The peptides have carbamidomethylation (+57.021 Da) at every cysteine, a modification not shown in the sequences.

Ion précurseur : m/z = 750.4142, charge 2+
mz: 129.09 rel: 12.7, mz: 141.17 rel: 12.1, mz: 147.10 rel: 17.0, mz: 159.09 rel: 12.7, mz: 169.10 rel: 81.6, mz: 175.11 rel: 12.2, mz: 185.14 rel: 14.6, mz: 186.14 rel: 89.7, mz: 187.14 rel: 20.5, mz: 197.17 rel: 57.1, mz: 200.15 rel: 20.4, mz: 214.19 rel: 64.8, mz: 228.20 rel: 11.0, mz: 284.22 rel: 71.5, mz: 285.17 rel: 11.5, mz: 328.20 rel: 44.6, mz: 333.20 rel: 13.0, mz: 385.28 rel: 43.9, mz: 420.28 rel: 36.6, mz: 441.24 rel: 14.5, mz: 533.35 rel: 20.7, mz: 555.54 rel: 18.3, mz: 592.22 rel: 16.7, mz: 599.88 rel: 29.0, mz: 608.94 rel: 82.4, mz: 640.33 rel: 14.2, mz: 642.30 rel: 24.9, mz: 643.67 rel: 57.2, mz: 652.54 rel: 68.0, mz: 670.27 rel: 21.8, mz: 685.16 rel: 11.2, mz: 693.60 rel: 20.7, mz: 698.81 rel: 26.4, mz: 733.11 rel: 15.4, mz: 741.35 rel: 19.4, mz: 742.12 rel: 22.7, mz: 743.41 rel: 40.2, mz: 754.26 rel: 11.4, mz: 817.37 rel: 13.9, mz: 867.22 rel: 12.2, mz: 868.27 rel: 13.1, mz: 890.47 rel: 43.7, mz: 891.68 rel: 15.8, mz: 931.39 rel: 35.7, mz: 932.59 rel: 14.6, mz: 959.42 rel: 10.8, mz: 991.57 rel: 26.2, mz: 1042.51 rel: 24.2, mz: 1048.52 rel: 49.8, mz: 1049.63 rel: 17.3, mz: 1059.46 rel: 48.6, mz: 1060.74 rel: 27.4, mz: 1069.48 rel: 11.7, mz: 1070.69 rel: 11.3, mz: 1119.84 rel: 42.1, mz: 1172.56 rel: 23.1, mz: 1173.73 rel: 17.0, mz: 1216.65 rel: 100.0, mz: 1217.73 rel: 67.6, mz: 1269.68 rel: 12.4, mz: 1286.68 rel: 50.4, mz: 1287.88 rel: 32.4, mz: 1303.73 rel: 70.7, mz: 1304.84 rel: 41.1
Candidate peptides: {"PVSPAGTFTSAVPLR": "very high, 99%"}
Mods: none
Formula: C68H110N18O20
Monoisotopic mass: 1498.8144 Da
Mass error: -0.4 ppm
Explained intensity: 47%
Cleavages seen: 9 of 14
Source protein: Protein FAM110B (FAM110B, Q8TC76)
Species: Homo sapiens
Observed mass: 1498.814 Da
Ions assigned:
mz: 129.09 rel: 12.7 label: ?, mz: 141.17 rel: 12.1 label: ?, mz: 147.10 rel: 17.0 label: ?, mz: 159.09 rel: 12.7 label: ?, mz: 169.10 rel: 81.6 label: a2, mz: 175.11 rel: 12.2 label: y1, mz: 185.14 rel: 14.6 label: ?, mz: 186.14 rel: 89.7 label: ?, mz: 187.14 rel: 20.5 label: ?, mz: 197.17 rel: 57.1 label: b2, mz: 200.15 rel: 20.4 label: ?, mz: 214.19 rel: 64.8 label: ?, mz: 228.20 rel: 11.0 label: ?, mz: 284.22 rel: 71.5 label: b3, mz: 285.17 rel: 11.5 label: ?, mz: 328.20 rel: 44.6 label: ?, mz: 333.20 rel: 13.0 label: ?, mz: 385.28 rel: 43.9 label: y3, mz: 420.28 rel: 36.6 label: ?, mz: 441.24 rel: 14.5 label: ?, mz: 533.35 rel: 20.7 label: ?, mz: 555.54 rel: 18.3 label: ?, mz: 592.22 rel: 16.7 label: ?, mz: 599.88 rel: 29.0 label: y12-H2O^2, mz: 608.94 rel: 82.4 label: y12^2, mz: 640.33 rel: 14.2 label: ?, mz: 642.30 rel: 24.9 label: y6, mz: 643.67 rel: 57.2 label: ?, mz: 652.54 rel: 68.0 label: y13^2, mz: 670.27 rel: 21.8 label: ?, mz: 685.16 rel: 11.2 label: ?, mz: 693.60 rel: 20.7 label: ?, mz: 698.81 rel: 26.4 label: ?, mz: 733.11 rel: 15.4 label: ?, mz: 741.35 rel: 19.4 label: p-H2O^2, mz: 742.12 rel: 22.7 label: ?, mz: 743.41 rel: 40.2 label: y7, mz: 754.26 rel: 11.4 label: ?, mz: 817.37 rel: 13.9 label: ?, mz: 867.22 rel: 12.2 label: ?, mz: 868.27 rel: 13.1 label: ?, mz: 890.47 rel: 43.7 label: y8, mz: 891.68 rel: 15.8 label: ?, mz: 931.39 rel: 35.7 label: ?, mz: 932.59 rel: 14.6 label: ?, mz: 959.42 rel: 10.8 label: ?, mz: 991.57 rel: 26.2 label: y9, mz: 1042.51 rel: 24.2 label: ?, mz: 1048.52 rel: 49.8 label: y10, mz: 1049.63 rel: 17.3 label: y10+i, mz: 1059.46 rel: 48.6 label: ?, mz: 1060.74 rel: 27.4 label: ?, mz: 1069.48 rel: 11.7 label: ?, mz: 1070.69 rel: 11.3 label: ?, mz: 1119.84 rel: 42.1 label: ?, mz: 1172.56 rel: 23.1 label: ?, mz: 1173.73 rel: 17.0 label: ?, mz: 1216.65 rel: 100.0 label: y12, mz: 1217.73 rel: 67.6 label: y12+i, mz: 1269.68 rel: 12.4 label: ?, mz: 1286.68 rel: 50.4 label: ?, mz: 1287.88 rel: 32.4 label: ?, mz: 1303.73 rel: 70.7 label: y13, mz: 1304.84 rel: 41.1 label: y13+i

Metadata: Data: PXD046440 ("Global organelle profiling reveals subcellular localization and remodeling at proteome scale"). Species in the dataset: Homo sapiens and Human coronavirus OC43. The study maps the subcellular location of human proteins by immuno-capture of organelles and subcellular structures from HEK293 cells carrying CRISPR-introduced endogenous tags, followed by mass spectrometry. It also profiles how protein localization changes after infection with coronavirus OC43. A centrifugation-based nuclear/organelle/cytosol fractionation complements the immunoprecipitations. Experimental condition: strain: HEK293; material: cells. Proteins were cut into peptides with trypsin. Setup: Orbitrap Fusion Lumos, HCD. Fragment tolerance: 0.5 m/z.